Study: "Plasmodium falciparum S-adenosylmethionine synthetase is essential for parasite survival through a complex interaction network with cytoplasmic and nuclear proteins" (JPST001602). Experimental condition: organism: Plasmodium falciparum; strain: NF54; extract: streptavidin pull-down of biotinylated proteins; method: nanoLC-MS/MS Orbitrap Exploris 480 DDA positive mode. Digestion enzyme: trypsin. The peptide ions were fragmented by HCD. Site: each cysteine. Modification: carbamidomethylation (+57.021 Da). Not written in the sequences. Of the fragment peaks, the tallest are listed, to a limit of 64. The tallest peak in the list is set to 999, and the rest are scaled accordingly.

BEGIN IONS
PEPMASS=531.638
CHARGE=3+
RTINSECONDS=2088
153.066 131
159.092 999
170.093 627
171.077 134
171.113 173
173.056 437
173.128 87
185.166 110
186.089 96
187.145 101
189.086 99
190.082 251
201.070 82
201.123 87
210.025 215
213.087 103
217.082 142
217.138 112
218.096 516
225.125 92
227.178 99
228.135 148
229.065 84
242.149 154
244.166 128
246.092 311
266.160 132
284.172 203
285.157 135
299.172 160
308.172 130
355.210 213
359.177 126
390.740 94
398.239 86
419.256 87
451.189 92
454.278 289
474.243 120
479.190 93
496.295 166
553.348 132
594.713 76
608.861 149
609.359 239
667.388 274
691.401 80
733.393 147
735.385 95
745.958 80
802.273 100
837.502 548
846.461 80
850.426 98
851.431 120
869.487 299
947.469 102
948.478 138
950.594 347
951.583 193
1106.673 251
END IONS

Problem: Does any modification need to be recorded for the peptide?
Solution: No, none.

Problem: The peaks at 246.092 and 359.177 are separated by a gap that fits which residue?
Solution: The match is leucine or isoleucine (L/I): gap 113.085, residue mass 113.084.

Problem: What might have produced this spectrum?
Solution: NMLQGVIGLNVVAHK, 0.99

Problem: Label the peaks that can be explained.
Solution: 284.172 y2, 355.210 y3, 454.278 y4, 553.348 y5, 667.388 y6, 390.740 y7++, 837.502 y8, 419.256 y8++, 950.594 y9, 1106.673 y11, 246.092 b2, 359.177 b3, 609.359 y12-NH3++, 229.065 b2-NH3, 218.096 a2, 285.157 internal-QGV, 299.172 internal-LQG, 308.172 internal-VAH, 398.239 internal-LQGV

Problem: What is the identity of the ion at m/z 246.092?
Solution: m/z 246.092 is due to b2, that is, the first 2 residues (NM), charge 1+.

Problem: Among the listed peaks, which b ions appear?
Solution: b2 and b3.

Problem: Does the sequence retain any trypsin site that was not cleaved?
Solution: Missed sites: 0.

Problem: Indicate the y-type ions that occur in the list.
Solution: y2, y3, y4, y5, y6, y7, y8, y9 and y11.